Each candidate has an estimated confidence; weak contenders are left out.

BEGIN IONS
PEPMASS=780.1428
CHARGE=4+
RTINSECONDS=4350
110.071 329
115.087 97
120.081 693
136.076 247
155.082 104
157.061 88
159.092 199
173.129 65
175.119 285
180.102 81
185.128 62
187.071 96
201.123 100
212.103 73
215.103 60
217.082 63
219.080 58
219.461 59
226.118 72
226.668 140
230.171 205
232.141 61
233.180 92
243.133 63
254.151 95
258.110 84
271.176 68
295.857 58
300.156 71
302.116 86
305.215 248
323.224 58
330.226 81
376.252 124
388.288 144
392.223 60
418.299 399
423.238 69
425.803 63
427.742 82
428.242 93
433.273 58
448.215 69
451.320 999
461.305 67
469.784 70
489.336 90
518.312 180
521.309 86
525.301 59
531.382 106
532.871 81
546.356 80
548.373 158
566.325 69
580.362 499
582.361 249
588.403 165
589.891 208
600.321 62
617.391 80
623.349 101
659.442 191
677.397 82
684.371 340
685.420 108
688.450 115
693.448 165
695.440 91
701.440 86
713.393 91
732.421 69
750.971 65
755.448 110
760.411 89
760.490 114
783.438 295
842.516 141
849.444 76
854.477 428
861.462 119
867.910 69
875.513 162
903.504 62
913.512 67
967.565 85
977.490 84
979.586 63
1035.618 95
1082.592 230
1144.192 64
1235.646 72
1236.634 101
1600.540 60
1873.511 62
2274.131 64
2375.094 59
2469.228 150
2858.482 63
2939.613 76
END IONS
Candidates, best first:
1. [+304.2071]-LCYVALDFEQEM[+15.9949]ATAASSSSLEK[+304.2071], probable
Precursor mass error: -3.9 ppm; Explained intensity: 37%; Cleavages seen: 10 of 22; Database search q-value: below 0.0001; Order not shown by the fragments: F8-S20
Labelled peaks: imm(F) at 120.081, imm(Y) at 136.076, ALD internal at 300.156, intact tag at 305.215, b1 at 418.299, y1 at 451.320, b2 at 521.309, y2 at 580.362, b3 at 684.371, y3 at 693.448, a4 at 755.448, b4 at 783.438, b5 at 854.477, b6 at 967.565, b7 at 1082.592

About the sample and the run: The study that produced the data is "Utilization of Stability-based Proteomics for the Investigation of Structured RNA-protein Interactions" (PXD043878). The sample derives from Homo sapiens. The proteins underwent trypsin digestion. Acquisition details: instrument Orbitrap Exploris 480, fragmentation HCD.